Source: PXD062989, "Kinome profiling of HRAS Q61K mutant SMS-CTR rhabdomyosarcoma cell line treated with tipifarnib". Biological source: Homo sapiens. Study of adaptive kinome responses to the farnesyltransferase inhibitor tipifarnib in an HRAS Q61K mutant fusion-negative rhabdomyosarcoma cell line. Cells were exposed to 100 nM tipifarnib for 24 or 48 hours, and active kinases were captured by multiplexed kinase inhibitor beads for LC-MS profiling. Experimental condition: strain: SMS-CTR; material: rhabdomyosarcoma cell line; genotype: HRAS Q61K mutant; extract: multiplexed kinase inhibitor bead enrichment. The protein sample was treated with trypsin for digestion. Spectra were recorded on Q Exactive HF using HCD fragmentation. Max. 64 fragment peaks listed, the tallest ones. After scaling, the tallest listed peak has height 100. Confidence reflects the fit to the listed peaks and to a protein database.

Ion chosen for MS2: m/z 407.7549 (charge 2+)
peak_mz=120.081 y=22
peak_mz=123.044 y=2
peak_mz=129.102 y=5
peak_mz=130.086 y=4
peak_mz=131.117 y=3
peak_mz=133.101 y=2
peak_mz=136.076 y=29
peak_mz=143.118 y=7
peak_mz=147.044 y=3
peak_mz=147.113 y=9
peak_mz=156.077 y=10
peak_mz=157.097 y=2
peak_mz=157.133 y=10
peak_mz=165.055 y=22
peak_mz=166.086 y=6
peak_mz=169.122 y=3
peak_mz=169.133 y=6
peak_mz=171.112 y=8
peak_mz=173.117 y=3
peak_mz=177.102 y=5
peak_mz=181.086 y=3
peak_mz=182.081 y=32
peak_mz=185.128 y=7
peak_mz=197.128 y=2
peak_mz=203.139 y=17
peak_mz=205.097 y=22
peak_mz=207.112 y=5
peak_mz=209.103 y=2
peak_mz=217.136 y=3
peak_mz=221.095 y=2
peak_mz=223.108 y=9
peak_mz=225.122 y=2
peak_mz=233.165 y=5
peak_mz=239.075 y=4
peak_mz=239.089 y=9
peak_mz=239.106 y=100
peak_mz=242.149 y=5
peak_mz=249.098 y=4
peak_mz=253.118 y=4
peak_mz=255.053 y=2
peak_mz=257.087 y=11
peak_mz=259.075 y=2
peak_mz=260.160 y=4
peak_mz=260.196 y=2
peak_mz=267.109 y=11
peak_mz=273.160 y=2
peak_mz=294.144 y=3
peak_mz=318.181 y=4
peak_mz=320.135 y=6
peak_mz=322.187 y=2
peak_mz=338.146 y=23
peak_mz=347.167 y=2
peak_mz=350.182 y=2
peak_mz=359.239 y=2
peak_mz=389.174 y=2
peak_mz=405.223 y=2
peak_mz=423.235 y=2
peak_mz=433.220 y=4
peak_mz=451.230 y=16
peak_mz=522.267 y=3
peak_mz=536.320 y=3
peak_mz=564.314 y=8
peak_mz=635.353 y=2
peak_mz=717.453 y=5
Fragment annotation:
| m/z | ion |
|---|---|
| 147.113 | y1 |
| 129.102 | y1-H2O |
| 717.453 | y7 |
| 130.086 | y1-NH3 |
| 260.196 | y2 |
| 157.097 | a2 |
Likeliest peptide: PSLSAVLK, low, 45%; alternatively another sequence or form, low, 55%